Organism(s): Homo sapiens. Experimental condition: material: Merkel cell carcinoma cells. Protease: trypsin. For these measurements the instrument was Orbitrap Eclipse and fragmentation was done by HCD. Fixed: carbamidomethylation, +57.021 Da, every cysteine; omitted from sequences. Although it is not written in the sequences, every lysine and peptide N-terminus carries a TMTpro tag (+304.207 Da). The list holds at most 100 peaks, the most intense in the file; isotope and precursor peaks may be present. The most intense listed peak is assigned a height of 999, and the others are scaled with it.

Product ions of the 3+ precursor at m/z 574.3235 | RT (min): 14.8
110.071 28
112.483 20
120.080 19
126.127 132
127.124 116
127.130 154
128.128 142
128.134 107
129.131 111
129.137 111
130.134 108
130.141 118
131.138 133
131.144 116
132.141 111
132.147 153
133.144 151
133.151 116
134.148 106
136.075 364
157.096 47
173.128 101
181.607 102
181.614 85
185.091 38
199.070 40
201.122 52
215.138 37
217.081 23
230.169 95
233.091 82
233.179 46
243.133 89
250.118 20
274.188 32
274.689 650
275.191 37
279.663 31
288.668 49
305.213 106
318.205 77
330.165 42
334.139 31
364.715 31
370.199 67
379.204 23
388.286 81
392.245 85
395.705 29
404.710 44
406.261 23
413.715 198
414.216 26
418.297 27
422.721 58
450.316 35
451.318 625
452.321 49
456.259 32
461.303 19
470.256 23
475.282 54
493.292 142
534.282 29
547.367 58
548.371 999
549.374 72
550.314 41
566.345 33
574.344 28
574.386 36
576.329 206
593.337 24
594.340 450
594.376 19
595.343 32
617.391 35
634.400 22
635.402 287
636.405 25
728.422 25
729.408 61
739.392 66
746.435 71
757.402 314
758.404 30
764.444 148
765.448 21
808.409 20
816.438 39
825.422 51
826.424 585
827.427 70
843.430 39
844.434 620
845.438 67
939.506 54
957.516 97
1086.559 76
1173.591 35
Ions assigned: y1 +K at 451.318 | y2 +P at 548.371 | y2^2 at 274.689 | y3 +S at 635.402 | y3^2 at 318.205 | y4 +E at 764.444 | b1 +S at 392.245 | b2 +T at 493.292 | b3 +T at 594.340 | b4 +Y at 757.402 | b5 +S at 844.434 | b6 +L at 957.516 | b7 +E at 1086.559 | b8 +S at 1173.591 | y3-H2O at 617.391 | y4-H2O at 746.435 | b2-H2O at 475.282 | b3-H2O at 576.329 | b4-H2O at 739.392 | b5-H2O at 826.424 | b6-H2O at 939.506 | a3 at 566.345 | a4 at 729.408 | a5 at 816.438 | int(SP-CO) at 157.096 | int(SL-CO) at 173.128 | int(SP) at 185.091 | int(ES-H2O) at 199.070 | int(SL) at 201.122 | int(LE-CO) at 215.138 | int(ES) at 217.081 | int(LE) at 243.133 | int(SLE) at 330.165 | imm(Y) at 136.075 | tag ion at 305.213 | reporter ion at 126.127 | reporter ion at 127.124 | reporter ion at 127.130 | reporter ion at 128.128 | reporter ion at 128.134 | reporter ion at 129.131 | reporter ion at 129.137 | reporter ion at 130.134 | reporter ion at 130.141 | reporter ion at 131.138 | reporter ion at 131.144 | reporter ion at 132.141 | reporter ion at 132.147 | reporter ion at 133.144 | reporter ion at 133.151 | reporter ion at 134.148 | y2^2 isotope at 275.191 | y1 isotope at 452.321 | y2 isotope at 549.374 | b3 isotope at 595.343 | y3 isotope at 636.405 | b4 isotope at 758.404 | y4 isotope at 765.448 | b5-H2O isotope at 827.427 | b5 isotope at 845.438
Peptide matches:
1. STTYSLESPK [99%]
Theoretical neutral mass: 1719.9540 Da | Explained intensity: 84% | Protein: Sister chromatid cohesion protein PDS5 homolog B (PDS5B, Q9NTI5) | Residues: 1080-1089 | Observed mass: 1719.949 Da | Order not fixed by the main ion series: none